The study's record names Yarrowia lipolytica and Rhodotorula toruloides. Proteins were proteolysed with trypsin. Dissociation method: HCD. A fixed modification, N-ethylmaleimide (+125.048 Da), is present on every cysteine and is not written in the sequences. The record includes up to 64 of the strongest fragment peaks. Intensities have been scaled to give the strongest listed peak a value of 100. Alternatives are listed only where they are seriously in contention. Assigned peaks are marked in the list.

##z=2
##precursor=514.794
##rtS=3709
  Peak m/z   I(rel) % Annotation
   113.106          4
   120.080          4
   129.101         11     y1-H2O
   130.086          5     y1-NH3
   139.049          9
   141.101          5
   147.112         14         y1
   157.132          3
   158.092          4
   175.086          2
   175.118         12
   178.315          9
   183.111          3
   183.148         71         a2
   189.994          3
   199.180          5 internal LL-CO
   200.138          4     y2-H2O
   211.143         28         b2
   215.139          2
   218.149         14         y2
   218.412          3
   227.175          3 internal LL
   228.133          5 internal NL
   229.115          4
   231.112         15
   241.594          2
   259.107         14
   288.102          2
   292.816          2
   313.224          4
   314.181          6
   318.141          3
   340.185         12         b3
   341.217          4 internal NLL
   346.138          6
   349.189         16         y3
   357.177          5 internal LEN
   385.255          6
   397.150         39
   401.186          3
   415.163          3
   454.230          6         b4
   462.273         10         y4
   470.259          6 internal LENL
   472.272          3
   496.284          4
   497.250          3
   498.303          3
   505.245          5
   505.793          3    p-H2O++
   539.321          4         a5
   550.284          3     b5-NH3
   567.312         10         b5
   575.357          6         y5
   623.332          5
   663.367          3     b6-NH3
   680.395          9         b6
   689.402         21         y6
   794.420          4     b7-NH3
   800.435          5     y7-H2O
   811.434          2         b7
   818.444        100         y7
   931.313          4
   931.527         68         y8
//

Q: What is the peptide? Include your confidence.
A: PLENLLMAK (confidence 99%)

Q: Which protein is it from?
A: Protein CASP (Rt10032_c04g2001, A0A511KEZ4, Rhodotorula toruloides), residues 404 to 412 (shared; other genes: 3).

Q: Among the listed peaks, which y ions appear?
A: y1, y2, y3, y4, y5, y6, y7 and y8.

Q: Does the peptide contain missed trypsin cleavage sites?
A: None present.

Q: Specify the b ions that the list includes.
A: b2, b3, b4, b5, b6 and b7.